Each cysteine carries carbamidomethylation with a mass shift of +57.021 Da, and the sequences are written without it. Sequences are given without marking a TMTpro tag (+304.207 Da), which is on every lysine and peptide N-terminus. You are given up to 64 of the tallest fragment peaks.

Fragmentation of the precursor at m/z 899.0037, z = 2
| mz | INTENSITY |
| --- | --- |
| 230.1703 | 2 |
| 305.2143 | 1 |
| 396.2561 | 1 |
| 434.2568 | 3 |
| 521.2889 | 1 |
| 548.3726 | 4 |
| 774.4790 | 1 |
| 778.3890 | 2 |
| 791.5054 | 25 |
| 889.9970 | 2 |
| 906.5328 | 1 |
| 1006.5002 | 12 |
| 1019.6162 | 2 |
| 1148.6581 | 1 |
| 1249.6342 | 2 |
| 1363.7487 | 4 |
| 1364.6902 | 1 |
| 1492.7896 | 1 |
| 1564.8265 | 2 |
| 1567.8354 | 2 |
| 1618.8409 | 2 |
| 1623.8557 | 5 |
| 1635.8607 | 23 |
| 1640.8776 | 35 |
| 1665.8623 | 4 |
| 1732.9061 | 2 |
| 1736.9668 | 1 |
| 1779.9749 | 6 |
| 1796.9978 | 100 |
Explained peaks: y2 548.3726 | y4 791.5054 | y5 906.5328 | y6 1019.6162 | y7 1148.6581 | y9 1363.7487 | b1 434.2568 | b2 521.2889 | b4 778.3890 | b6 1006.5002 | b8 1249.6342 | y4-NH3 774.4790 | parent-H2O²⁺ 889.9970 | parent 1796.9978 | whole tag 305.2143
Candidates, best first:
1) ESQELDSRPK [firm, 99%]
Modifications: only the fixed ones
Molecular formula: C64[13C]14H131N17[15N]4O26
Calculated monoisotopic mass: 1795.9925 Da
Mass error: +0.2 ppm
Backbone bonds with an ion: 7 of 9
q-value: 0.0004

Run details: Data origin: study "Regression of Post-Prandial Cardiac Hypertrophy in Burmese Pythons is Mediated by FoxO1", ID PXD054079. This one is from Python bivittatus. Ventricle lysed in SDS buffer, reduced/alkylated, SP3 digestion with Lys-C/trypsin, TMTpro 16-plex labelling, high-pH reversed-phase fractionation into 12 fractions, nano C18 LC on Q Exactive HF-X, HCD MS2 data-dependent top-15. Protein digestion was performed with trypsin. Data were collected on Q Exactive HF-X. Multiply charged fragments may be listed at their singly charged m/z, since the data were charge-deconvoluted.